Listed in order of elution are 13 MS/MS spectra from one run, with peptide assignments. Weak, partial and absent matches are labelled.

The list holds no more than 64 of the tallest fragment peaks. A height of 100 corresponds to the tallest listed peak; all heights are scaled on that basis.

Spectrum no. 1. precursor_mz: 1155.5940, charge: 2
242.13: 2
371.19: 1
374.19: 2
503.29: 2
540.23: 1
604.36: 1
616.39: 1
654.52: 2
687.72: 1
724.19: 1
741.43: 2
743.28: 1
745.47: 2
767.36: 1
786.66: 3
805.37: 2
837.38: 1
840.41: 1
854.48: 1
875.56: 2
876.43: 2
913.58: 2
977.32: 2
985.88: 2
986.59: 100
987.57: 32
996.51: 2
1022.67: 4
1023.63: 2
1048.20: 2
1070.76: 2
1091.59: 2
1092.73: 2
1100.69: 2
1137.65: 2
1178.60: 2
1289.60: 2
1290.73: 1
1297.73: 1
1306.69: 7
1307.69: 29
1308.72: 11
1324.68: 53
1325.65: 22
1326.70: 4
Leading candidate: none found
Observed mass: 2309.173 Da

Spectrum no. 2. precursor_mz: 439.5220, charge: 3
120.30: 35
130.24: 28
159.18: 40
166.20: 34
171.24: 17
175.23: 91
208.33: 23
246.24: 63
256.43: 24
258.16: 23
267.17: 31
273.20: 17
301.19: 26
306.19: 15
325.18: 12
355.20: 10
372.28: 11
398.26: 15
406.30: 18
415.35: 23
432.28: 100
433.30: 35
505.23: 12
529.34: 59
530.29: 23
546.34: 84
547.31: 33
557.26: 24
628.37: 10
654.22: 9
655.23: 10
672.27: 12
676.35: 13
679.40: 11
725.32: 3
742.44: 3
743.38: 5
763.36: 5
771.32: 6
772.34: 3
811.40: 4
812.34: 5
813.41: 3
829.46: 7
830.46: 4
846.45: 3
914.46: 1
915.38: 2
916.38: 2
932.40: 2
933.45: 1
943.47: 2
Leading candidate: not identified
Observed mass: 1315.544 Da

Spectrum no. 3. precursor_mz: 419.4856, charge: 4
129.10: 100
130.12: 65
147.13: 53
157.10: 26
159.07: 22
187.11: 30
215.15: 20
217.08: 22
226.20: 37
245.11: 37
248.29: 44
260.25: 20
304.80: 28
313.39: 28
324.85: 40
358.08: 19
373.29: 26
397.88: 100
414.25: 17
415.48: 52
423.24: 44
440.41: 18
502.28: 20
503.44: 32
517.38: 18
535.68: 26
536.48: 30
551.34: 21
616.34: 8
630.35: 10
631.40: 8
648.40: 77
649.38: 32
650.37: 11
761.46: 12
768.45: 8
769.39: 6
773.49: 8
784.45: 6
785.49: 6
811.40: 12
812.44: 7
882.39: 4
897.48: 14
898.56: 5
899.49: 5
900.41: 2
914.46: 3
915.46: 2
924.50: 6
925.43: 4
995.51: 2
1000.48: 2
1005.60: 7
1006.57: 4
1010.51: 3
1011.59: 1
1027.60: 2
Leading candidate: ELRLQRDDFEILK (prob. 0.85)
Calculated monoisotopic mass: 1673.9101 Da
Precursor mass error: +1.9 ppm
Observed mass: 1673.913 Da
Interpreted peaks:
129.10: 100 y1-H2O
130.12: 65 unknown
147.13: 53 y1
157.10: 26 unknown
159.07: 22 unknown
187.11: 30 y3(2+)
215.15: 20 a2
217.08: 22 unknown
226.20: 37 unknown
245.11: 37 unknown
248.29: 44 unknown
260.25: 20 y2
304.80: 28 b7(3+)
313.39: 28 unknown
324.85: 40 unknown
358.08: 19 unknown
373.29: 26 y3
397.88: 100 unknown
414.25: 17 unknown
415.48: 52 unknown
423.24: 44 unknown
440.41: 18 y7(2+)
502.28: 20 y4
503.44: 32 unknown
517.38: 18 unknown
535.68: 26 unknown
536.48: 30 unknown
551.34: 21 unknown
616.34: 8 unknown
630.35: 10 unknown
631.40: 8 unknown
648.40: 77 unknown
649.38: 32 y5
650.37: 11 y5 13C
761.46: 12 unknown
768.45: 8 unknown
769.39: 6 unknown
773.49: 8 y12(2+)
784.45: 6 unknown
785.49: 6 unknown
811.40: 12 unknown
812.44: 7 unknown
882.39: 4 unknown
897.48: 14 unknown
898.56: 5 unknown
899.49: 5 unknown
900.41: 2 unknown
914.46: 3 unknown
915.46: 2 unknown
924.50: 6 unknown
925.43: 4 unknown
995.51: 2 unknown
1000.48: 2 unknown
1005.60: 7 unknown
1006.57: 4 unknown
1010.51: 3 unknown
1011.59: 1 unknown
1027.60: 2 unknown

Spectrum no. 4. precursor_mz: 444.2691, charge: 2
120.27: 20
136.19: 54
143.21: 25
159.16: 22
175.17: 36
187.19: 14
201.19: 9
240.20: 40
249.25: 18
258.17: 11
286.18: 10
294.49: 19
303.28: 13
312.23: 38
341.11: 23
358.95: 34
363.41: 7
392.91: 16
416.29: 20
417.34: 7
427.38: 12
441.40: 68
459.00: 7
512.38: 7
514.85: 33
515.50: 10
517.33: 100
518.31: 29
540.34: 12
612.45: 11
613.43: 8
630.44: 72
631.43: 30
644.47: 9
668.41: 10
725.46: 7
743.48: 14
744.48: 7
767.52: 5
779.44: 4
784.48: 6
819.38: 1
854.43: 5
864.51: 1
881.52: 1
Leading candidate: GSLLTLQR (prob. 0.98)
Calculated monoisotopic mass: 886.5236 Da
Precursor mass error: +0.0 ppm
Observed mass: 886.524 Da
Interpreted peaks:
120.27: 20 unknown
136.19: 54 unknown
143.21: 25 unknown
159.16: 22 unknown
175.17: 36 y1
187.19: 14 unknown
201.19: 9 unknown
240.20: 40 b3-H2O
249.25: 18 unknown
258.17: 11 b3
286.18: 10 y2-NH3
294.49: 19 unknown
303.28: 13 y2
312.23: 38 unknown
341.11: 23 unknown
358.95: 34 unknown
363.41: 7 y6-H2O(2+)
392.91: 16 unknown
416.29: 20 y3
417.34: 7 y3 13C
427.38: 12 unknown
441.40: 68 unknown
459.00: 7 unknown
512.38: 7 unknown
514.85: 33 unknown
515.50: 10 unknown
517.33: 100 y4
518.31: 29 y4 13C
540.34: 12 unknown
612.45: 11 y5-H2O
613.43: 8 unknown
630.44: 72 y5
631.43: 30 y5 13C
644.47: 9 unknown
668.41: 10 unknown
725.46: 7 y6-H2O
743.48: 14 y6
744.48: 7 y6 13C
767.52: 5 unknown
779.44: 4 unknown
784.48: 6 unknown
819.38: 1 unknown
854.43: 5 unknown
864.51: 1 unknown
881.52: 1 unknown

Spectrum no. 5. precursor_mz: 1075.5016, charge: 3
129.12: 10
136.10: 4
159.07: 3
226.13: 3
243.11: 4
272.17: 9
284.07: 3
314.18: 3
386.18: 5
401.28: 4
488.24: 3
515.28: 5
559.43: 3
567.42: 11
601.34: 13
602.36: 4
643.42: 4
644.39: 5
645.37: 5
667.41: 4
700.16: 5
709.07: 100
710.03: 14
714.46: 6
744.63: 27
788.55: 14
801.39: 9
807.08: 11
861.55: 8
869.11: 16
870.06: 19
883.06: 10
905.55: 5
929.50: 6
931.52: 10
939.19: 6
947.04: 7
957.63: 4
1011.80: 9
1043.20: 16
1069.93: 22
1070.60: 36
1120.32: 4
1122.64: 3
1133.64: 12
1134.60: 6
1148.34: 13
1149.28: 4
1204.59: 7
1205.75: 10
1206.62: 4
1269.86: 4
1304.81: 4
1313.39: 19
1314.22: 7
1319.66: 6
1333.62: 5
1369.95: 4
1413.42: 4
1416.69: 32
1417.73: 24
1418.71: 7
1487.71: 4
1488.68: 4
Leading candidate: no confident match
Observed mass: 3223.483 Da

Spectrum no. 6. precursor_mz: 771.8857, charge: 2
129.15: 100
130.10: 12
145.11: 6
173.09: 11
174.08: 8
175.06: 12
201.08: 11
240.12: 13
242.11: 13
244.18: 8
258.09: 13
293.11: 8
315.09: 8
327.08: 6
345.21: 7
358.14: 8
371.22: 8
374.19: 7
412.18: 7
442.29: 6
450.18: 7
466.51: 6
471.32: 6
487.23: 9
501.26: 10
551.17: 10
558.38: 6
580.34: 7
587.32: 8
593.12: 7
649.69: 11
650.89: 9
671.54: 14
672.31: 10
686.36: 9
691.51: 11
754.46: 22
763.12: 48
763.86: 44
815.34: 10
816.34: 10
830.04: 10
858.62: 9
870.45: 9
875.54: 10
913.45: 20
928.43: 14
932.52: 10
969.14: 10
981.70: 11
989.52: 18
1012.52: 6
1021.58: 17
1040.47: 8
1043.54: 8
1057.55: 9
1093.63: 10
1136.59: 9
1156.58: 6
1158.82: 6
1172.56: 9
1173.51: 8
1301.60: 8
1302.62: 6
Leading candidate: QLEERQAENAAQR (prob. 0.45)
Observed mass: 1541.757 Da
Interpreted peaks:
129.15: 100 unknown
130.10: 12 unknown
145.11: 6 unknown
173.09: 11 unknown
174.08: 8 unknown
175.06: 12 y1
201.08: 11 unknown
240.12: 13 unknown
242.11: 13 b2
244.18: 8 unknown
258.09: 13 unknown
293.11: 8 unknown
315.09: 8 unknown
327.08: 6 unknown
345.21: 7 unknown
358.14: 8 unknown
371.22: 8 b3
374.19: 7 y3
412.18: 7 unknown
442.29: 6 unknown
450.18: 7 unknown
466.51: 6 unknown
471.32: 6 unknown
487.23: 9 unknown
501.26: 10 unknown
551.17: 10 unknown
558.38: 6 unknown
580.34: 7 unknown
587.32: 8 unknown
593.12: 7 unknown
649.69: 11 unknown
650.89: 9 unknown
671.54: 14 unknown
672.31: 10 unknown
686.36: 9 unknown
691.51: 11 unknown
754.46: 22 unknown
763.12: 48 p-H2O(2+)
763.86: 44 p-NH3(2+)
815.34: 10 unknown
816.34: 10 unknown
830.04: 10 unknown
858.62: 9 unknown
870.45: 9 y8-NH3
875.54: 10 unknown
913.45: 20 unknown
928.43: 14 unknown
932.52: 10 unknown
969.14: 10 unknown
981.70: 11 unknown
989.52: 18 unknown
1012.52: 6 unknown
1021.58: 17 unknown
1040.47: 8 unknown
1043.54: 8 y9
1057.55: 9 unknown
1093.63: 10 unknown
1136.59: 9 unknown
1156.58: 6 unknown
1158.82: 6 unknown
1172.56: 9 y10
1173.51: 8 y10 13C
1301.60: 8 y11
1302.62: 6 y11 13C

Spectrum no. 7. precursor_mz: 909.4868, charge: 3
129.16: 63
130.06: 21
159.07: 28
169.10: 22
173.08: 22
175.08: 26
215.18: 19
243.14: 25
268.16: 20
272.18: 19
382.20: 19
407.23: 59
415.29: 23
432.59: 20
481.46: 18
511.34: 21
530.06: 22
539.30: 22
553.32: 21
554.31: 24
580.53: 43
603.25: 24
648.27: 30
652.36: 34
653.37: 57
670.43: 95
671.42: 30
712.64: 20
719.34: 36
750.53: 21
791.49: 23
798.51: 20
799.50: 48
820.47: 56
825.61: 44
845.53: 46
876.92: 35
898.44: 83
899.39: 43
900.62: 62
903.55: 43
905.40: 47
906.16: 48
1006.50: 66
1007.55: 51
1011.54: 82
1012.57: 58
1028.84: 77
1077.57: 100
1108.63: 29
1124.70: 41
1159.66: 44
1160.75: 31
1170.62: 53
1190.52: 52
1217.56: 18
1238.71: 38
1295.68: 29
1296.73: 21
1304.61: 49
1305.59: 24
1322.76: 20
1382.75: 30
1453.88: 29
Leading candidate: QSQKVVPPPDPVASGNIIVTETSYAK via the M+1 peak (prob. 0.90)
Calculated monoisotopic mass: 2724.4334 Da
Observed mass: 2725.439 Da (M+1 peak)
Interpreted peaks:
129.16: 63 y1-H2O
130.06: 21 unknown
159.07: 28 unknown
169.10: 22 unknown
173.08: 22 unknown
175.08: 26 unknown
215.18: 19 unknown
243.14: 25 unknown
268.16: 20 unknown
272.18: 19 unknown
382.20: 19 unknown
407.23: 59 unknown
415.29: 23 unknown
432.59: 20 unknown
481.46: 18 b9(2+)
511.34: 21 unknown
530.06: 22 unknown
539.30: 22 unknown
553.32: 21 b5-H2O
554.31: 24 b5-NH3
580.53: 43 unknown
603.25: 24 unknown
648.27: 30 y12(2+)
652.36: 34 b6-H2O
653.37: 57 unknown
670.43: 95 b6
671.42: 30 b6 13C
712.64: 20 unknown
719.34: 36 unknown
750.53: 21 b7-NH3
791.49: 23 unknown
798.51: 20 unknown
799.50: 48 y7
820.47: 56 unknown
825.61: 44 y16(2+)
845.53: 46 unknown
876.92: 35 unknown
898.44: 83 y8
899.39: 43 y8 13C
900.62: 62 unknown
903.55: 43 p-H2O(3+)
905.40: 47 unknown
906.16: 48 unknown
1006.50: 66 unknown
1007.55: 51 unknown
1011.54: 82 y9
1012.57: 58 y9 13C
1028.84: 77 y20(2+)
1077.57: 100 unknown
1108.63: 29 unknown
1124.70: 41 y10
1159.66: 44 unknown
1160.75: 31 unknown
1170.62: 53 unknown
1190.52: 52 unknown
1217.56: 18 unknown
1238.71: 38 y11
1295.68: 29 y12
1296.73: 21 y12 13C
1304.61: 49 unknown
1305.59: 24 unknown
1322.76: 20 unknown
1382.75: 30 y13
1453.88: 29 y14

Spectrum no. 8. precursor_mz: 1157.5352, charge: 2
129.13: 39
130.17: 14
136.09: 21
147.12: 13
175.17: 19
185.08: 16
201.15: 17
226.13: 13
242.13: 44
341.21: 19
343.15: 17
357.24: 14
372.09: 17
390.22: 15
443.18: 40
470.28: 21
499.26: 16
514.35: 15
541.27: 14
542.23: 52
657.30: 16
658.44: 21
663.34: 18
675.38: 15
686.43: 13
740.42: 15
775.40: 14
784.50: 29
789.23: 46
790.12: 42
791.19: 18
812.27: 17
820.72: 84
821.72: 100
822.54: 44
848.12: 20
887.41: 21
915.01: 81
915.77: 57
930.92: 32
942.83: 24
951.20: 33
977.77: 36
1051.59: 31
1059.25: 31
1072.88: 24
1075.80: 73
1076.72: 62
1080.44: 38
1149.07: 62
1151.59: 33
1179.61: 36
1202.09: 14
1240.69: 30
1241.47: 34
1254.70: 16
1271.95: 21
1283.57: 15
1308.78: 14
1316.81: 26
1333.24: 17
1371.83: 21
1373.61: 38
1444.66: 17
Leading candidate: no peptide assigned
Observed mass: 2313.056 Da

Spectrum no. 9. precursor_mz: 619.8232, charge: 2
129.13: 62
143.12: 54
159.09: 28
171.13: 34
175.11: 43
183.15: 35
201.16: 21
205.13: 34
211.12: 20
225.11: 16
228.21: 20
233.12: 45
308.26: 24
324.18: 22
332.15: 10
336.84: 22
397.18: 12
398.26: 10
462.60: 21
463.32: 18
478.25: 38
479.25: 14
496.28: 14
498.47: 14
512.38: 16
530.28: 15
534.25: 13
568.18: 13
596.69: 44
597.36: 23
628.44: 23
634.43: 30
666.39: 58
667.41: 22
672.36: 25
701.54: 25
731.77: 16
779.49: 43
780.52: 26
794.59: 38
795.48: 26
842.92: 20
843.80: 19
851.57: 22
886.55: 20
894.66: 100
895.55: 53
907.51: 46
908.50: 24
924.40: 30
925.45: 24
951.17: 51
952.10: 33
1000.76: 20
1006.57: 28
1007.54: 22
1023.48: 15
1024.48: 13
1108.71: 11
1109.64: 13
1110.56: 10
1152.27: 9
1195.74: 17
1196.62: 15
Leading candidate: TMVQLGICAFR (prob. 0.90)
Calculated monoisotopic mass: 1237.6311 Da
Precursor mass error: +0.6 ppm
Observed mass: 1237.632 Da
Interpreted peaks:
129.13: 62 unknown
143.12: 54 unknown
159.09: 28 unknown
171.13: 34 unknown
175.11: 43 y1
183.15: 35 unknown
201.16: 21 unknown
205.13: 34 a2
211.12: 20 unknown
225.11: 16 unknown
228.21: 20 unknown
233.12: 45 b2
308.26: 24 unknown
324.18: 22 unknown
332.15: 10 b3
336.84: 22 unknown
397.18: 12 unknown
398.26: 10 unknown
462.60: 21 unknown
463.32: 18 unknown
478.25: 38 y4-H2O
479.25: 14 unknown
496.28: 14 y4
498.47: 14 unknown
512.38: 16 unknown
530.28: 15 unknown
534.25: 13 unknown
568.18: 13 unknown
596.69: 44 unknown
597.36: 23 unknown
628.44: 23 unknown
634.43: 30 unknown
666.39: 58 y6
667.41: 22 y6 13C
672.36: 25 unknown
701.54: 25 unknown
731.77: 16 unknown
779.49: 43 y7
780.52: 26 y7 13C
794.59: 38 unknown
795.48: 26 unknown
842.92: 20 unknown
843.80: 19 unknown
851.57: 22 unknown
886.55: 20 unknown
894.66: 100 unknown
895.55: 53 unknown
907.51: 46 y8
908.50: 24 y8 13C
924.40: 30 unknown
925.45: 24 unknown
951.17: 51 unknown
952.10: 33 unknown
1000.76: 20 unknown
1006.57: 28 y9
1007.54: 22 y9 13C
1023.48: 15 unknown
1024.48: 13 unknown
1108.71: 11 unknown
1109.64: 13 unknown
1110.56: 10 unknown
1152.27: 9 unknown
1195.74: 17 unknown
1196.62: 15 unknown

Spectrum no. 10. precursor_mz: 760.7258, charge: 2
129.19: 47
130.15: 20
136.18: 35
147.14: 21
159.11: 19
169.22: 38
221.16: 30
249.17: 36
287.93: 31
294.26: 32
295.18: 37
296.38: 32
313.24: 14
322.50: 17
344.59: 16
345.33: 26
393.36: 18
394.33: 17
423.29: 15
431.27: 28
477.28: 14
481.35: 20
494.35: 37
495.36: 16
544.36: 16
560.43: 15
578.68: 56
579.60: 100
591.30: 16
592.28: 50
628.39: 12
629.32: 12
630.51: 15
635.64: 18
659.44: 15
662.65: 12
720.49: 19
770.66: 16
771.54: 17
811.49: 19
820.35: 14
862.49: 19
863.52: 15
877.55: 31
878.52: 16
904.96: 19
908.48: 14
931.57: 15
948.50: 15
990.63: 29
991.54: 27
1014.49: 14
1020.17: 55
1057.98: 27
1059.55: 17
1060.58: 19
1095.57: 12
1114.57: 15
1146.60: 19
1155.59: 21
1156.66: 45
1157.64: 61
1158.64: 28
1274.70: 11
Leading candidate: unidentified
Observed mass: 1519.437 Da

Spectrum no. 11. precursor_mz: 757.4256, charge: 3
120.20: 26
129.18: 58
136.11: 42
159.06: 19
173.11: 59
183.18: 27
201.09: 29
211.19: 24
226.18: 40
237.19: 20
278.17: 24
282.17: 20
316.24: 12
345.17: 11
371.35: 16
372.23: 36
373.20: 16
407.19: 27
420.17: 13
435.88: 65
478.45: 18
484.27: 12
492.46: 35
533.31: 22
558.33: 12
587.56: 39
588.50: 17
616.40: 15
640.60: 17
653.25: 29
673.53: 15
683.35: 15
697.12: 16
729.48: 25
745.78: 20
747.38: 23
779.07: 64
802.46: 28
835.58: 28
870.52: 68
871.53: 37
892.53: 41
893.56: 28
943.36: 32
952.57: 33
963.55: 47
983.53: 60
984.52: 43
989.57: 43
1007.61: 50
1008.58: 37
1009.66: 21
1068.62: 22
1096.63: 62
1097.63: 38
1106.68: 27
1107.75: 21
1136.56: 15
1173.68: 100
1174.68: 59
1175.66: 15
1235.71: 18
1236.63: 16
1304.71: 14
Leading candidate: unassigned
Observed mass: 2269.255 Da

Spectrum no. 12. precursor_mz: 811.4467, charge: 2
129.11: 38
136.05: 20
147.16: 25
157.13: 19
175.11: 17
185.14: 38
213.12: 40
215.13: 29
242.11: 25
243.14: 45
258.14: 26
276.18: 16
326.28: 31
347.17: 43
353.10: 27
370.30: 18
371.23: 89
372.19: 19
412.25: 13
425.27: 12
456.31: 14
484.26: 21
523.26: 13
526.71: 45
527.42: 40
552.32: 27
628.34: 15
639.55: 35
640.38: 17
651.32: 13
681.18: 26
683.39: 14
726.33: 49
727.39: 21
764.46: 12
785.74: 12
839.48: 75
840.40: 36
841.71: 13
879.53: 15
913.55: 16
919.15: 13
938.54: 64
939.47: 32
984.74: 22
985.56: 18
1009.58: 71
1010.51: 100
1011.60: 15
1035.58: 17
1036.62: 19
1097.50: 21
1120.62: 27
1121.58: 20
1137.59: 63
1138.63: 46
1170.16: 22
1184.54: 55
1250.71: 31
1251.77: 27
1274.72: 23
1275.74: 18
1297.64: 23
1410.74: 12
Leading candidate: LEQLQAVLSSYLEK via the M+1 peak (prob. 0.90)
Calculated monoisotopic mass: 1619.8770 Da
Observed mass: 1620.879 Da (M+1 peak)
Interpreted peaks:
129.11: 38 y1-H2O
136.05: 20 imm. Y
147.16: 25 y1
157.13: 19 unknown
175.11: 17 unknown
185.14: 38 unknown
213.12: 40 unknown
215.13: 29 a2
242.11: 25 unknown
243.14: 45 b2
258.14: 26 y2-H2O
276.18: 16 y2
326.28: 31 unknown
347.17: 43 unknown
353.10: 27 b3-H2O
370.30: 18 unknown
371.23: 89 b3
372.19: 19 unknown
412.25: 13 unknown
425.27: 12 unknown
456.31: 14 a4
484.26: 21 b4
523.26: 13 unknown
526.71: 45 unknown
527.42: 40 unknown
552.32: 27 y4
628.34: 15 unknown
639.55: 35 y5
640.38: 17 y5 13C
651.32: 13 unknown
681.18: 26 unknown
683.39: 14 b6
726.33: 49 y6
727.39: 21 y6 13C
764.46: 12 b7-H2O
785.74: 12 unknown
839.48: 75 y7
840.40: 36 y7 13C
841.71: 13 unknown
879.53: 15 unknown
913.55: 16 unknown
919.15: 13 unknown
938.54: 64 y8
939.47: 32 y8 13C
984.74: 22 unknown
985.56: 18 unknown
1009.58: 71 y9
1010.51: 100 unknown
1011.60: 15 unknown
1035.58: 17 unknown
1036.62: 19 unknown
1097.50: 21 unknown
1120.62: 27 y10-NH3
1121.58: 20 y10-NH3 13C
1137.59: 63 y10
1138.63: 46 y10 13C
1170.16: 22 unknown
1184.54: 55 unknown
1250.71: 31 y11
1251.77: 27 y11 13C
1274.72: 23 unknown
1275.74: 18 unknown
1297.64: 23 unknown
1410.74: 12 unknown

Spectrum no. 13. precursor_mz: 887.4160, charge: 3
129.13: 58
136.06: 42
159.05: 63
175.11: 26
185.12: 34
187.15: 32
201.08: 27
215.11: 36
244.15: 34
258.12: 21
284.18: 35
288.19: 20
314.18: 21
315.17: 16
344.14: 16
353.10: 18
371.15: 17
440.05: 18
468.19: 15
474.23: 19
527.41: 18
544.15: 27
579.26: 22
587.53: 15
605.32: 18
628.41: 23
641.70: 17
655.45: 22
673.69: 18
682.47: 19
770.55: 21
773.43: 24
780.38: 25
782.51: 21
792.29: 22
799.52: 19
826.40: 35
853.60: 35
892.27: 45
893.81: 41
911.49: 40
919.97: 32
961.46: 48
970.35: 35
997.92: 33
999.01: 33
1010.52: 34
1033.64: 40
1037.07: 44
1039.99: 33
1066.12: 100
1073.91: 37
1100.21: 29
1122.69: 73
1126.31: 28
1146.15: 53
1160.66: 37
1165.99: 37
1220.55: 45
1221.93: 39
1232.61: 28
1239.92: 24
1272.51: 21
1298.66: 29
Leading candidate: no peptide assigned
Observed mass: 2659.226 Da

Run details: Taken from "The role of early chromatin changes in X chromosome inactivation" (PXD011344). Sample source (organism): Mus musculus. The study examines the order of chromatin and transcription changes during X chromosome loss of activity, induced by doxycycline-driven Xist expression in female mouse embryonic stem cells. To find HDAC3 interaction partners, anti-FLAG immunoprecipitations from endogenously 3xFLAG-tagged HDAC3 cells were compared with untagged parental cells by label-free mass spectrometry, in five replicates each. The sample: strain: TX1072 female embryonic stem cell line or derived clone; material: embryonic stem cell nuclear extract; extract: anti-FLAG immunoprecipitation, on-bead digest. The protein sample was treated with trypsin for digestion. MS instrument: Orbitrap Fusion | fragmentation: HCD. Fragments were measured at unit resolution, so match them within 0.5 m/z.